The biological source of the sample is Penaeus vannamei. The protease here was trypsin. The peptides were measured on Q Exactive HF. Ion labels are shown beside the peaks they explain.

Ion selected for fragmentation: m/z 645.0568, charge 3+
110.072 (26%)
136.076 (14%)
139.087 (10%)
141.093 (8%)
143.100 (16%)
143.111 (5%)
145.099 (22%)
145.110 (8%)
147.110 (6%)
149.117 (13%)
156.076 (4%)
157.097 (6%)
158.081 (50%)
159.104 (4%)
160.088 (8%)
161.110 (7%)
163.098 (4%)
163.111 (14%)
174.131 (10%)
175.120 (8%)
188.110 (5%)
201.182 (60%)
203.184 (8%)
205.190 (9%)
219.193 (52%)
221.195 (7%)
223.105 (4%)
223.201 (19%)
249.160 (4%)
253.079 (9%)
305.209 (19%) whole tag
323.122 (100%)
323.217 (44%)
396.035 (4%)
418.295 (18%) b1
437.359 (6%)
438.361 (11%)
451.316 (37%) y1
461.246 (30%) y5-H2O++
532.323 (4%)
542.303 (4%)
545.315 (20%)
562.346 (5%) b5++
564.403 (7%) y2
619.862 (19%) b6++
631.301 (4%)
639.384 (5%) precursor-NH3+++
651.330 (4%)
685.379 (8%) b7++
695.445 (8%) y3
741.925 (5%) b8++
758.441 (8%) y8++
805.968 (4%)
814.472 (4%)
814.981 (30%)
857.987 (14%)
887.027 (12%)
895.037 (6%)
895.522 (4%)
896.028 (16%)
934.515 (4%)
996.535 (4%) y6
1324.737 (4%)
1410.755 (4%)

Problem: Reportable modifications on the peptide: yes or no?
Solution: Yes, specifically an iTRAQ 8-plex tag on the N-terminus, an iTRAQ 8-plex tag on K3 and an iTRAQ 8-plex tag on K9.

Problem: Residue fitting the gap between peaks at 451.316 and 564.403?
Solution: The gap is 113.087, which matches leucine or isoleucine (L/I), residue mass 113.084.

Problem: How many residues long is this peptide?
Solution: 9 residues in total.

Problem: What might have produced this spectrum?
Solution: [+304.2054]-LSK[+304.2054]GEDMIK[+304.2054]
Confidence: 99%

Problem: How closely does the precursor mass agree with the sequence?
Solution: A theoretical m/z of 645.0567 puts the error at +0.2 ppm.